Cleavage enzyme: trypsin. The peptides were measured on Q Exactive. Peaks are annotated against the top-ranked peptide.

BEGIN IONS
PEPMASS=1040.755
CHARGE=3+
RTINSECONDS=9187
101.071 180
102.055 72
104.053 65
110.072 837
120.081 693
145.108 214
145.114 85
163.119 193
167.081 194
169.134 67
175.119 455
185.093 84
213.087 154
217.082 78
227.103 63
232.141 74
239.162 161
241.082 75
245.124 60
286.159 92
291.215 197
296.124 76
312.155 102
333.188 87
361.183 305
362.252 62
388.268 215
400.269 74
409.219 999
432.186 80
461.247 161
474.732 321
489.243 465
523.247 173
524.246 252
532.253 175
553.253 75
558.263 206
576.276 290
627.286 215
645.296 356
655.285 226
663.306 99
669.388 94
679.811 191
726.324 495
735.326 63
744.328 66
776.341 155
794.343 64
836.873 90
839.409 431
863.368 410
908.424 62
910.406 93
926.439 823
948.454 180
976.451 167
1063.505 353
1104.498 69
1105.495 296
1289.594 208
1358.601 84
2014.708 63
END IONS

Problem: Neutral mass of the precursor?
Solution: 3119.243 Da = 3 × (m/z − 1.00728).

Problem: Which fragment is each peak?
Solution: 101.071 immonium Q, 102.055 immonium E, 104.053 immonium M, 110.072 immonium H, 120.081 immonium F, 145.108 cleaved tag, 175.119 y1+, 227.103 int. PE, 232.141 b1+, 245.124 y2-NH3+, 333.188 a2+, 361.183 b2+, 409.219 y3+, 461.247 a3+, 489.243 b3+, 523.247 y9-H2O++, 524.246 y4+, 532.253 y9++, 558.263 b4-H2O+, 576.276 b4+, 645.296 y11++, 655.285 y5+, 663.306 b5+, 679.811 y12-H3PO4++, 726.324 y6+, 744.328 y13-H3PO4++, 776.341 b6-H2O+, 794.343 b6+, 836.873 y15-H3PO4++, 839.409 y7+, 863.368 b7-H3PO4+, 908.424 y8-H2O+, 910.406 y16-H3PO4++, 926.439 y8+, 976.451 b8-H3PO4+, 1063.505 y9+, 1105.495 b9-H3PO4+, 1289.594 y11+

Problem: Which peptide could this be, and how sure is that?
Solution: [iTRAQ4plex]-SEQSSMS[Phospho]IEFGQES[Phospho]PEHSLAMDFSR
Confidence: very high
Other contenders: n/a

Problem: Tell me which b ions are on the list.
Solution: b1, b2, b3, b4, b5 and b6.

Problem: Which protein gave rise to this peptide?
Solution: Microtubule-associated protein 1B (Map1b, P14873), residues 1636 to 1660.

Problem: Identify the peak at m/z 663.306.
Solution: m/z 663.306: b5+, the first 5 residues (SEQSS), charge 1+.